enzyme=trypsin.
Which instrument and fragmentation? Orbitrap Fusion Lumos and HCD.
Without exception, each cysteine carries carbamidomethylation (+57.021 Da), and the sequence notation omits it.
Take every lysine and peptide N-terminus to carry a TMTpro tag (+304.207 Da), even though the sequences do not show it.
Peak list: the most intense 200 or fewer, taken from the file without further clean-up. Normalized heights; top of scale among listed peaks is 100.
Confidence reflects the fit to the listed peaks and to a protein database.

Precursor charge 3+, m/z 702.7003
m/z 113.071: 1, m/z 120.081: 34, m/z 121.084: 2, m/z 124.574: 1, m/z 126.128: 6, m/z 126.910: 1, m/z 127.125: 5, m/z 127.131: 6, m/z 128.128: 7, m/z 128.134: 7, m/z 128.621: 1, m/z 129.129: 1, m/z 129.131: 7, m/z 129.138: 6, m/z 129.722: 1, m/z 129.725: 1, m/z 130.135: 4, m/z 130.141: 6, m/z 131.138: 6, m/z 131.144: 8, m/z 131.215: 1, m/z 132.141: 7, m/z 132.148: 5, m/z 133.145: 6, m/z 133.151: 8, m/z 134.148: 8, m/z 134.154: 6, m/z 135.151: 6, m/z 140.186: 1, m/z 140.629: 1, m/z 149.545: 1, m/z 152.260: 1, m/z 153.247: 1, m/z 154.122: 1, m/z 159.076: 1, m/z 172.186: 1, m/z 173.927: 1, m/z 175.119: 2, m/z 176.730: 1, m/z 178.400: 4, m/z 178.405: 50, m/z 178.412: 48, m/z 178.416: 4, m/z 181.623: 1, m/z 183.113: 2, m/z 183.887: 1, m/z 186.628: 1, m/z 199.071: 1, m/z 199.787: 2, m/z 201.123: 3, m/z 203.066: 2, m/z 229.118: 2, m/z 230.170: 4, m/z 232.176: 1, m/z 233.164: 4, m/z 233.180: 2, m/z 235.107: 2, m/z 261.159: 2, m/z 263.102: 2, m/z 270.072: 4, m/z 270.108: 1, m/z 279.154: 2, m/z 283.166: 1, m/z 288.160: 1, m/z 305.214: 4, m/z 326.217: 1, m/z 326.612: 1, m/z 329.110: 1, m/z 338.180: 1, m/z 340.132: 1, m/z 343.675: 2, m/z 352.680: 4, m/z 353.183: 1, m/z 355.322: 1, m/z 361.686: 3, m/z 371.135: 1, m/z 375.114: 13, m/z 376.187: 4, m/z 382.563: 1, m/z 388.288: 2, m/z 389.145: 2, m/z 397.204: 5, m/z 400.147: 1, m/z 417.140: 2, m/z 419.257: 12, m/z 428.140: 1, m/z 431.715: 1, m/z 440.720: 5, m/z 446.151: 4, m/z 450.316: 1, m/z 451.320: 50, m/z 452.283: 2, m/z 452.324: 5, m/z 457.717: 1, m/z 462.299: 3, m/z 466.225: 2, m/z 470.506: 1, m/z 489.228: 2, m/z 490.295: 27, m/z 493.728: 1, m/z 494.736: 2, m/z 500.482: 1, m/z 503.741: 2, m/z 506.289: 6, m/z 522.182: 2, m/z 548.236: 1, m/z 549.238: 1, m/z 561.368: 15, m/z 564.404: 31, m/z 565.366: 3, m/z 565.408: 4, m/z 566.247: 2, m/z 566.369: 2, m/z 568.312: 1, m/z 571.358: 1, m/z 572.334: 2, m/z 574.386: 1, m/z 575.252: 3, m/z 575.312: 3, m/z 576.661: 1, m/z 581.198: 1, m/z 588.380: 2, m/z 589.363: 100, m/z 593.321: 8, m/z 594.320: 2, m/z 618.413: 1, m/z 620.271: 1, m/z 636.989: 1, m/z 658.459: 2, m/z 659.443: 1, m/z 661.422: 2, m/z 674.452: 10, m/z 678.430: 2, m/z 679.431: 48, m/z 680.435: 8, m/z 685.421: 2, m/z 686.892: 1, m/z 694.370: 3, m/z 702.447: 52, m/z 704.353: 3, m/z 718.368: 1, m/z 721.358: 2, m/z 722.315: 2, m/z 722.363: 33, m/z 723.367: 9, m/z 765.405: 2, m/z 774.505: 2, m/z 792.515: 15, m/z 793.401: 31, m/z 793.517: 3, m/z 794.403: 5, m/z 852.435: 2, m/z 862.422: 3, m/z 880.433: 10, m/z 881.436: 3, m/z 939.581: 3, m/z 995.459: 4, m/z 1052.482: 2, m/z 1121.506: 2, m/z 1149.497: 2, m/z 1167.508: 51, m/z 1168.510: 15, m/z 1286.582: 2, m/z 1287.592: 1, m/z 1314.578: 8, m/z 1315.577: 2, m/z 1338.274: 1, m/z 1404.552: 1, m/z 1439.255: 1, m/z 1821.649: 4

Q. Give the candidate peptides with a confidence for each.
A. NSSEASS[Formyl]GDFLDLK
How sure: high

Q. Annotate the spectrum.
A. Imm-F 120.081 | Imm-F M+1 121.084 | tag reporter 126.128 | tag reporter 127.125 | tag reporter 127.131 | tag reporter 128.128 | tag reporter 128.134 | tag reporter 129.129 | tag reporter 129.131 | tag reporter 129.138 | tag reporter 130.135 | tag reporter 130.141 | tag reporter 131.138 | tag reporter 131.144 | tag reporter 132.141 | tag reporter 132.148 | tag reporter 133.145 | tag reporter 133.151 | tag reporter 134.148 | tag reporter 134.154 | tag reporter 135.151 | internal-AS 159.076 | internal-LD-CO 201.123 | internal-SS[Formyl] 203.066 | internal-LD 229.118 | internal-FL-CO 233.164 | internal-DF-CO 235.107 | internal-FL 261.159 | internal-DF 263.102 | whole tag 305.214 | internal-SS[Formyl]GD 375.114 | internal-DFL 376.187 | b1 419.257 | y1 451.320 | y1 M+1 452.324 | b2 506.289 | y2 564.404 | y2 M+1 565.408 | b3-H2O 575.312 | b3 593.321 | b3 M+1 594.320 | y3-H2O 661.422 | y3 679.431 | y3 M+1 680.435 | a4 694.370 | b4-H2O 704.353 | b4 722.363 | b4 M+1 723.367 | a5 765.405 | y4-H2O 774.505 | y4 792.515 | b5 793.401 | y4 M+1 793.517 | b5 M+1 794.403 | a6 852.435 | b6-H2O 862.422 | b6 880.433 | b6 M+1 881.436 | y5 939.581 | b7 995.459 | b8 1052.482 | b9-H2O 1149.497 | b9 1167.508 | b9 M+1 1168.510 | a10 1286.582 | a10 M+1 1287.592 | b10 1314.578 | b10 M+1 1315.577